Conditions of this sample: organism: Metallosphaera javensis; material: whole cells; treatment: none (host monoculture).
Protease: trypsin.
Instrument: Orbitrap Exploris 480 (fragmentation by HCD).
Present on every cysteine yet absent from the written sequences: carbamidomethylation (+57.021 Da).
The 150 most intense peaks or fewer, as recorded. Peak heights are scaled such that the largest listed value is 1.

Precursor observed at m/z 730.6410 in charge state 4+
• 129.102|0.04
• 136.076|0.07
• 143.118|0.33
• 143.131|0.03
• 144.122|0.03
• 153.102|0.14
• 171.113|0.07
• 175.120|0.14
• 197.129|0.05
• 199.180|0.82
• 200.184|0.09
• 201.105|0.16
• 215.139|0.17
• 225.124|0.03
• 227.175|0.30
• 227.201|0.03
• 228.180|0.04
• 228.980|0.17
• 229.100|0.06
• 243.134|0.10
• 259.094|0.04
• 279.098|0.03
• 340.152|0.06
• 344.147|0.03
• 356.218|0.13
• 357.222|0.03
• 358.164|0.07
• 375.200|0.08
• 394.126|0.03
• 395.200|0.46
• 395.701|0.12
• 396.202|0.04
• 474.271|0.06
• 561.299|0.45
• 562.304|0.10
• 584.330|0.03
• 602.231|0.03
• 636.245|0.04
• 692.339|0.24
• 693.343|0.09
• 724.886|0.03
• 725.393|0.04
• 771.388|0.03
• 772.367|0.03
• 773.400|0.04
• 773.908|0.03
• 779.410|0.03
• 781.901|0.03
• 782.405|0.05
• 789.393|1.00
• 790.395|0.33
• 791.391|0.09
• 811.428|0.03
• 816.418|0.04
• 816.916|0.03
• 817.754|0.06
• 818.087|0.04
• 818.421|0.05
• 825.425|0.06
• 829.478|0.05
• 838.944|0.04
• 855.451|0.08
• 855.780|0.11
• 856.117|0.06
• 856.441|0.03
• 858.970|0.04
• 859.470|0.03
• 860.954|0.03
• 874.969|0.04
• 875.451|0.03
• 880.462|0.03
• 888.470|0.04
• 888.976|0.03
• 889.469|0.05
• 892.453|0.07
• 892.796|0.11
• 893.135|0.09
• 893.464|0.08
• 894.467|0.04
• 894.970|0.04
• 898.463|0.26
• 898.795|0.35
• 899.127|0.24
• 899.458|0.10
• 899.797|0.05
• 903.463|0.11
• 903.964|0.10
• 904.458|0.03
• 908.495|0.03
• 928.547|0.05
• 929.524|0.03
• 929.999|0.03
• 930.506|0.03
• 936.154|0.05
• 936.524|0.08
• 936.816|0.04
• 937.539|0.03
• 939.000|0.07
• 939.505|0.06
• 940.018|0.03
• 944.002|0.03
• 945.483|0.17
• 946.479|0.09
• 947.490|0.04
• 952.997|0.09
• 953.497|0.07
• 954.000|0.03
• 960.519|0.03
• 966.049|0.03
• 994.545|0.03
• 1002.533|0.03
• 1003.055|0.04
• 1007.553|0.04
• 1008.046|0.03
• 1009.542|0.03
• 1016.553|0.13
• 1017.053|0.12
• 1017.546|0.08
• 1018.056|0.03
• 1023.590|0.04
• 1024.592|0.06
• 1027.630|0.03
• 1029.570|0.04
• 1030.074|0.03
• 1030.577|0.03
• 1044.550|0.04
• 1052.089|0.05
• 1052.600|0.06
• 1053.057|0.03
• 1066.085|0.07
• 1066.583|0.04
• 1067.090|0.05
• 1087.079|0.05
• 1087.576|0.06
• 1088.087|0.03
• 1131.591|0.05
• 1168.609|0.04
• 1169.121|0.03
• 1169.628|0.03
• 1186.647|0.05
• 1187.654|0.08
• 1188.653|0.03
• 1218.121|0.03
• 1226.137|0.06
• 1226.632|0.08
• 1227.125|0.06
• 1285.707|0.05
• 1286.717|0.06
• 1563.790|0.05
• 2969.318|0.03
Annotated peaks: Y immonium 136.08 | VA-CO internal 143.12 | VA-CO internal M+1 144.12 | VA internal 171.11 | y1 175.12 | VP internal 197.13 | a2 199.18 | a2 M+1 200.18 | PM-CO internal 201.11 | IE-CO internal 215.14 | IE-H2O internal 225.12 | b2 227.18 | b2 M+1 228.18 | PM internal 229.10 | IE internal 243.13 | DY internal 279.10 | ELD-H2O internal 340.15 | b3 356.22 | b3 M+1 357.22 | ELD internal 358.16 | y3 375.20 | DYD internal 394.13 | y7++ 395.20 | y7++ M+1 395.70 | y7++ M+2 396.20 | y4 474.27 | y5 561.30 | y5 M+1 562.30 | b5 584.33 | y6 692.34 | y6 M+1 693.34 | y7-H2O 771.39 | y7-NH3 772.37 | y21+++ 779.41 | y7 789.39 | y7 M+1 790.40 | y22+++ 817.75 | y22+++ M+1 818.09 | y22+++ M+2 818.42 | y23+++ 855.45 | y23+++ M+1 855.78 | y23+++ M+2 856.12 | y16++ 858.97 | y16++ M+1 859.47 | y8 888.47 | y24+++ 898.46 | y24+++ M+1 898.80 | y24+++ M+2 899.13 | y24+++ M+3 899.46 | y17++ 908.50 | b16-NH3++ 930.00 | b16-NH3++ M+1 930.51 | y25+++ 936.15 | y9 945.48 | y9 M+1 946.48 | y9 M+2 947.49 | b18-H2O++ 1007.55 | b18-H2O++ M+1 1008.05 | b18++ 1016.55 | b18++ M+1 1017.05 | b18++ M+2 1017.55 | b18++ M+3 1018.06 | y19++ 1029.57 | y19++ M+1 1030.07 | y19++ M+2 1030.58 | y10 1044.55 | b19++ 1066.09 | b19++ M+1 1066.58 | b19++ M+2 1067.09 | y20++ 1087.08 | y20++ M+1 1087.58 | y20++ M+2 1088.09 | y11 1131.59 | y21++ 1168.61 | y21++ M+1 1169.12 | y21++ M+2 1169.63 | y22++ 1226.14 | y22++ M+1 1226.63 | y22++ M+2 1227.13
First choice: LIELDYDEIVK[+14.0157]K[+14.0157]TAESVGVPMSVAER [0.50]; else LIELDYDEIVK[+14.0157]KTAE[+14.0157]SVGVPMSVAER [0.15]; else LIELDYDEIVKK[+14.0157]TAE[+14.0157]SVGVPMSVAER [0.15]
The fragments leave the site open.
Observed mass: 2918.535 Da